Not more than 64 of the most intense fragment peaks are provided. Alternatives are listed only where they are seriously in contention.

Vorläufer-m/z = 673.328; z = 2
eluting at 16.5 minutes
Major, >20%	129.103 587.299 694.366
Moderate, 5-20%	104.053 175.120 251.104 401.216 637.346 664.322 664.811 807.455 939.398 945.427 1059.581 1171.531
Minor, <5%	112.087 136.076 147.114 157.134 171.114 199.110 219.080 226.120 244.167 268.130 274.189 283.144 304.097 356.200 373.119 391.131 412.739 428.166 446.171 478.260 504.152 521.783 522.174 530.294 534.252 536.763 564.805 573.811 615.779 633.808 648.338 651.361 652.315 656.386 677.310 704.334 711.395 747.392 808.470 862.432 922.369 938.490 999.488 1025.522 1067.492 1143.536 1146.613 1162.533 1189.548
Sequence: GDMSMIGPRPER [near certain]
Modifications: none | Molecular formula: C54H92N18O18S2 | Monoisotopic mass: 1344.6278 Da | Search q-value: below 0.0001 | Protein's organism: Nitratidesulfovibrio vulgaris | Order not shown by the fragments: G1-D2, G7-R9, P10-E11
Assigned peaks: 175.120 y1, 401.216 y3, 711.395 y6, 356.200 y6++, 412.739 y7++, 478.260 y8++, 521.783 y9++, 587.299 y10++, 304.097 b3, 391.131 b4, 522.174 b5, 945.427 b9, 1171.531 b11, 637.346 y5-NH3, 694.366 y6-NH3, 807.455 y7-NH3, 938.490 y8-NH3, 1025.522 y9-NH3, 373.119 b4-H2O, 1143.536 a11, 664.322 precursor-H2O++, 664.811 precursor-NH3++, 171.114 internal IG, 219.080 internal MS, 104.053 imm M, 112.087 imm R-NH3

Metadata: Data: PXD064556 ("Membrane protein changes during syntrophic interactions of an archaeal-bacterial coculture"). Organisms in this study: Nitratidesulfovibrio vulgaris str. Hildenborough and Methanococcus maripaludis S2. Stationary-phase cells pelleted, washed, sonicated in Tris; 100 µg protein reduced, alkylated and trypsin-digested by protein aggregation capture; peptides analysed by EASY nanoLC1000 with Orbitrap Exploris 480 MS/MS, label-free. Experimental condition: material: whole cells; medium: CCMA medium, anaerobic, 37 °C; time: stationary phase. The peptides result from digestion with trypsin. Recorded with HCD fragmentation (instrument: Orbitrap Exploris 480).